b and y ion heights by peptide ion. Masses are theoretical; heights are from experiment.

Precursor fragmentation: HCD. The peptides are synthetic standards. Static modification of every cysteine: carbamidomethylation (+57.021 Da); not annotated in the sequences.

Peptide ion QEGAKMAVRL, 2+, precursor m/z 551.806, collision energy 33
589.349:100 y5+
458.309:97 y4+
486.258:81 b9++
845.503:62 y8+
132.102:60 y1+
717.444:36 y6+
288.203:29 y2+
258.108:28 b2+
359.226:24 y6++
974.545:17 y9+

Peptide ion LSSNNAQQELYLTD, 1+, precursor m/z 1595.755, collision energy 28
1085.522:100 b10+
972.438:84 b9+
1248.585:70 b11+
843.396:43 b8+
715.337:34 b7+
1361.670:28 b12+
587.278:21 b6+
881.425:21 y7+
1009.484:20 y8+

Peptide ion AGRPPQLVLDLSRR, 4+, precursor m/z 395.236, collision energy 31
502.967:100 y13+++
486.303:97 y8++
429.761:71 y7++
266.172:69 y4++
380.227:57 y6++
607.331:30 b6+
175.119:24 y1+
647.385:21 y11++
285.167:19 b3+
382.220:18 b4+
304.169:14 b6++
240.140:11 b5++
323.685:10 y5++
483.960:10 y12+++
720.415:8 b7+
598.859:8 y10++
531.336:7 y4+
431.926:7 y11+++
646.363:6 y5+
759.447:6 y6+
550.333:6 y9++
479.272:4 b5+
360.711:4 b7++
191.614:4 b4++
129.066:4 b2+
418.252:3 y3+
702.410:2 b13++
399.575:1 y10+++
143.087:1 b3++
858.516:1 y7+
209.630:1 y3++
410.245:1 b8++

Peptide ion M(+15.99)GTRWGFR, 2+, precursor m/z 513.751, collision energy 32
175.119:100 y1+
565.288:58 y4+
379.209:31 y3+
440.233:24 y7++
852.382:15 b7+
205.064:11 b2+
361.198:8 y5++
462.213:6 b4+
322.187:6 y2+
411.722:6 y6++
879.458:2 y7+

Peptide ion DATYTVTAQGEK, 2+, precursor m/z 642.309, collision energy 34
833.436:100 y8+
633.320:87 y6+
732.389:53 y7+
187.071:44 b2+
996.500:43 y9+
288.119:40 b3+
532.273:31 y5+
147.113:30 y1+
333.177:28 y3+
461.235:12 y4+
1097.547:10 y10+
276.155:6 y2+

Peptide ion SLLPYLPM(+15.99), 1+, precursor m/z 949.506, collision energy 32
263.106:100 y2+
376.190:11 y3+
574.324:8 b5+
201.123:7 b2+
166.053:6 y1+
636.306:6 y5+
314.207:5 b3+
411.260:4 b4+
687.408:2 b6+
749.390:1 y6+
539.253:1 y4+
784.460:1 b7+

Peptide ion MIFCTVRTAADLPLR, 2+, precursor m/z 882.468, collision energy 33
498.340:100 y4+
1266.597:79 b11+
175.119:19 y1+
385.256:9 y3+
1379.681:8 b12+
245.132:6 b2+
856.489:5 y8+
1589.818:5 b14+
392.200:3 b3+
288.203:3 y2+
755.441:3 y7+
908.448:2 b7+
633.802:2 b11++

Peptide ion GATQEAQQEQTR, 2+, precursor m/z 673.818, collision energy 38
989.465:100 y8+
860.422:99 y7+
789.385:58 y6+
230.114:48 b3+
661.326:36 y5+
129.066:29 b2+
404.225:25 y3+
175.119:23 y1+
276.167:19 y2+